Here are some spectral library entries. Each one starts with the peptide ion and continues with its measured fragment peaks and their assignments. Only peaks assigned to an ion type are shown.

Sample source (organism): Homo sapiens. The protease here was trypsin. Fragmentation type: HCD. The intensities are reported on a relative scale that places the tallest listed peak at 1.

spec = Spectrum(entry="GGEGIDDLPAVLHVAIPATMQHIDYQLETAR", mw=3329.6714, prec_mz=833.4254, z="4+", Mz=np.array([102.055,110.071,115.050,136.076,175.119,244.092,268.165,301.114,344.143,347.205,421.255,617.379,623.317,858.787,859.120,880.445,887.434,973.175,973.502,979.500,995.475,1029.029,1097.556,1108.565,1154.095,1245.620,1773.858]), abundance=np.array([0.40,0.45,0.51,0.18,0.25,0.45,0.30,0.71,0.21,0.18,0.30,0.20,0.33,0.44,0.90,0.30,1.00,0.41,0.81,0.42,0.69,0.24,0.29,0.39,0.22,0.41,0.26]), assignment=["Imm-E","Imm-H","b2","Imm-Y","y1","b3","int PAV","b4","int IDD","y3","int AVLH","int PAVLHV","y10++","y23+++","y23+++ isotope","y7","y15++","y26+++","y26+++ isotope","b20++","y8","y18++","y19++","y9","y20++","y10","y15"])
Confidence in the match: confident

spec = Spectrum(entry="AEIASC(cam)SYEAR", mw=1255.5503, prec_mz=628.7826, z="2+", Mz=np.array([102.055,157.134,159.077,173.092,175.119,185.128,201.087,246.156,314.171,436.681,437.180,519.737,538.262,625.293,785.323,872.356,943.394,1056.478]), abundance=np.array([0.31,0.05,0.05,0.32,0.18,0.07,0.73,0.13,0.31,0.05,0.06,0.05,0.13,0.27,0.37,0.98,1.00,0.26]), assignment=["Imm-E","int IA-CO","int AS","a2","y1","int IA","b2","y2","b3","y7++","y7++ isotope","y9-H2O++","y4","y5","y6","y7","y8","y9"])
Confidence in the match: confident

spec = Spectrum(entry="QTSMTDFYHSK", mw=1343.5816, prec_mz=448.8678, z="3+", Mz=np.array([101.071,104.053,110.072,120.081,129.102,130.086,136.076,147.113,191.085,212.103,217.082,219.080,225.098,230.113,234.145,299.135,301.129,341.172,353.192,371.204,398.685,430.175,440.203,442.866,534.267,549.237,646.249,681.336,796.361,897.411]), abundance=np.array([0.23,0.48,0.58,1.00,0.54,0.16,0.54,0.30,0.43,0.24,0.09,0.27,0.16,0.09,0.35,0.09,0.17,0.21,0.16,0.54,0.19,0.20,0.20,0.21,0.55,0.23,0.43,0.69,0.63,0.60]), assignment=["a1","Imm-M","Imm-H","Imm-F","y1-H2O","y1-NH3","Imm-Y","y1","int SM-CO","b2-H2O","int TD","int SM","int HS","b2","y2","b3-H2O","int YH","y5++","y3-H2O","y3","y6++","b4-H2O","y7-H2O++","parent-H2O+++","y4","b5","b6-H2O","y5","y6","y7"])
Confidence in the match: confident